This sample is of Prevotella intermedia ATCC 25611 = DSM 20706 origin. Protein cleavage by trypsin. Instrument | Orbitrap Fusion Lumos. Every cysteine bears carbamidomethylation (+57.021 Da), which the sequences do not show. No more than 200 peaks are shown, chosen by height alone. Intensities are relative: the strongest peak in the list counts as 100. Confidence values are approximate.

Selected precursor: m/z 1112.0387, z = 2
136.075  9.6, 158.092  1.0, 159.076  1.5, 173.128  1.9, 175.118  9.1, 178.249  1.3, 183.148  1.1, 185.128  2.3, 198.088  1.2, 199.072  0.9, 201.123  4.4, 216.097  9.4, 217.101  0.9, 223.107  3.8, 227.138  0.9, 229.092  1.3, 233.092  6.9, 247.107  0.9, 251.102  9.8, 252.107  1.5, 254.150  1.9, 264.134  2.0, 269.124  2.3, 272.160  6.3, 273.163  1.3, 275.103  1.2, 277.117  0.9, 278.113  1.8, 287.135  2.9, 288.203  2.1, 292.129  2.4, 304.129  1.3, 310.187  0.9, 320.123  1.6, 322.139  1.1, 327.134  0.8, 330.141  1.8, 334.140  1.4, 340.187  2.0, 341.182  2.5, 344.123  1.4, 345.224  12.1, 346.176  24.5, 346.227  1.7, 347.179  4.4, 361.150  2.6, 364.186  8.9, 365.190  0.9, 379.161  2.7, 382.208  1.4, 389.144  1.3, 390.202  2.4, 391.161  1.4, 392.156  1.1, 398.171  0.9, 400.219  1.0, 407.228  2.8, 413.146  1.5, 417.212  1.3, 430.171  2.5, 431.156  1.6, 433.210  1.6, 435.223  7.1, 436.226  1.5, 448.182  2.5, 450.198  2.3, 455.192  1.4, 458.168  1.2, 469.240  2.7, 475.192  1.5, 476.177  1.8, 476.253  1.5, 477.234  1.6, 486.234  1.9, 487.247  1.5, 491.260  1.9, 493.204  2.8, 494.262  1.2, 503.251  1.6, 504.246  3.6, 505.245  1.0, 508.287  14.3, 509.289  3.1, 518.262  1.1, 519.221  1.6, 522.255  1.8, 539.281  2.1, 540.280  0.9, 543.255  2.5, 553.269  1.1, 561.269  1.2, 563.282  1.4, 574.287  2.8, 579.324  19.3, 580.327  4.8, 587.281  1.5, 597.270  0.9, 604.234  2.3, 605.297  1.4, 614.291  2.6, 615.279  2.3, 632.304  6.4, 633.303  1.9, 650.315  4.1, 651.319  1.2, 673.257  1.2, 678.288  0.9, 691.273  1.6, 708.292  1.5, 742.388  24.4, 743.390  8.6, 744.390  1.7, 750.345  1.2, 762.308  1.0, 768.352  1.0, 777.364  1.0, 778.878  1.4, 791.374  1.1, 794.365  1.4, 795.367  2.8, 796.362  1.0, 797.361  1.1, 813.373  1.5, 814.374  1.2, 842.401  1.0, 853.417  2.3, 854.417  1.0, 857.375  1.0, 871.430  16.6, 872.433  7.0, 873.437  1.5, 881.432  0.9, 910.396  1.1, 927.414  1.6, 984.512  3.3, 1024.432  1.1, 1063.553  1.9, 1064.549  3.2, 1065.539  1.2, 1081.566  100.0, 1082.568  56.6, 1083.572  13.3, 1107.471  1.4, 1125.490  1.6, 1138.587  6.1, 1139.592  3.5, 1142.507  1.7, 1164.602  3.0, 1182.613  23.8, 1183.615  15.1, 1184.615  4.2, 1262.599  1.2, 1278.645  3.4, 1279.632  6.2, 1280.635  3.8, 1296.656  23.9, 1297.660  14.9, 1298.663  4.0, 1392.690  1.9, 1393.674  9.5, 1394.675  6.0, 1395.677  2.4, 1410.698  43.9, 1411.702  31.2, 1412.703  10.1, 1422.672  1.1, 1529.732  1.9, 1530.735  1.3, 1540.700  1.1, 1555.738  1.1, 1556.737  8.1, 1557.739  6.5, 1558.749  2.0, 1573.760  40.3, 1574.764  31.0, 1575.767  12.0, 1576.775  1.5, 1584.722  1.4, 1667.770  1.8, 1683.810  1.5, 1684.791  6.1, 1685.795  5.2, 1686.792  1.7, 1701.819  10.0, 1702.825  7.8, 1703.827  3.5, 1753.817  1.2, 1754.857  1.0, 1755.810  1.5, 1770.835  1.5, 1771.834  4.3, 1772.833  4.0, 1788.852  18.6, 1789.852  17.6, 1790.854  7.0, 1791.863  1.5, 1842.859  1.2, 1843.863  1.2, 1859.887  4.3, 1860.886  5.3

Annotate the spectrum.
* 136.08 = immonium Y
* 158.09 = y1-NH3
* 159.08 = internal AS
* 173.13 = internal SL-CO
* 175.12 = y1
* 185.13 = internal LA
* 198.09 = internal SQ-H2O
* 201.12 = internal SL
* 216.10 = internal SQ
* 217.10 = internal SQ 13C
* 223.11 = a2
* 229.09 = internal NN
* 233.09 = b2-H2O
* 251.10 = b2
* 252.11 = b2 13C
* 254.15 = internal SLA-H2O
* 264.13 = internal QY-CO
* 269.12 = internal ASQ-H2O
* 272.16 = internal SLA
* 273.16 = internal SLA 13C
* 278.11 = internal YN
* 287.14 = internal ASQ
* 288.20 = y2
* 292.13 = internal QY
* 330.14 = internal NNT
* 340.19 = internal PIQ(deam)
* 345.22 = y3
* 346.18 = b3-H2O
* 346.23 = y3 13C
* 347.18 = b3-H2O 13C
* 361.15 = internal SQY-H2O
* 364.19 = b3
* 365.19 = b3 13C
* 379.16 = internal SQY
* 392.16 = internal YNN
* 398.17 = internal YAY
* 400.22 = internal LASQ
* 407.23 = a4
* 417.21 = b4-H2O
* 435.22 = b4
* 436.23 = b4 13C
* 450.20 = internal ASQY
* 455.19 = internal YAYG
* 477.23 = internal IQ(deam)YA
* 491.26 = y4-NH3
* 493.20 = internal SQYN
* 494.26 = a5
* 503.25 = internal PIQ(deam)Y
* 504.25 = b5-H2O
* 505.25 = b5-H2O 13C
* 508.29 = y4
* 509.29 = y4 13C
* 522.26 = b5
* 574.29 = internal PIQ(deam)YA
* 579.32 = y5
* 580.33 = y5 13C
* 632.30 = b6-H2O
* 633.30 = b6-H2O 13C
* 650.32 = b6
* 651.32 = b6 13C
* 742.39 = y6
* 743.39 = y6 13C
* 744.39 = y6 13C2
* 778.88 = y13-NH3^2
* 795.37 = b7-H2O
* 813.37 = b7
* 814.37 = b7 13C
* 842.40 = y14-H2O^2
* 871.43 = y7
* 872.43 = y7 13C
* 873.44 = y7 13C2
* 910.40 = b8-NH3
* 927.41 = b8
* 984.51 = y8
* 1024.43 = b9-NH3
* 1064.55 = y9-NH3
* 1081.57 = y9
* 1082.57 = y9 13C
* 1083.57 = y9 13C2
* 1125.49 = b10-NH3
* 1142.51 = b10
* 1164.60 = y10-H2O
* 1182.61 = y10
* 1183.62 = y10 13C
* 1184.62 = y10 13C2
* 1278.65 = y11-H2O
* 1279.63 = y11-NH3
* 1280.64 = y11-NH3 13C
* 1296.66 = y11
* 1297.66 = y11 13C
* 1298.66 = y11 13C2
* 1392.69 = y12-H2O
* 1393.67 = y12-NH3
* 1394.68 = y12-NH3 13C
* 1395.68 = y12-NH3 13C2
* 1410.70 = y12
* 1411.70 = y12 13C
* 1412.70 = y12 13C2
* 1555.74 = y13-H2O
* 1556.74 = y13-NH3
* 1557.74 = y13-NH3 13C
* 1558.75 = y13-NH3 13C2
* 1573.76 = y13
* 1574.76 = y13 13C
* 1575.77 = y13 13C2
* 1576.78 = y13 13C3
* 1683.81 = y14-H2O
* 1684.79 = y14-NH3
* 1685.80 = y14-NH3 13C
* 1686.79 = y14-NH3 13C2
* 1701.82 = y14
* 1702.83 = y14 13C
* 1703.83 = y14 13C2
* 1770.84 = y15-H2O
* 1771.83 = y15-NH3
* 1772.83 = y15-NH3 13C
* 1788.85 = y15
* 1789.85 = y15 13C
* 1790.85 = y15 13C2
* 1791.86 = y15 13C3
* 1842.86 = y16-NH3
* 1843.86 = y16-NH3 13C
* 1859.89 = y16
* 1860.89 = y16 13C

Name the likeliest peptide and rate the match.
1. YSLASQYNNTPIQ(deam)YAYGLR, probability 99%

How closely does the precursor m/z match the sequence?
That is an error of -0.7 ppm, since the calculated m/z is 1112.0395.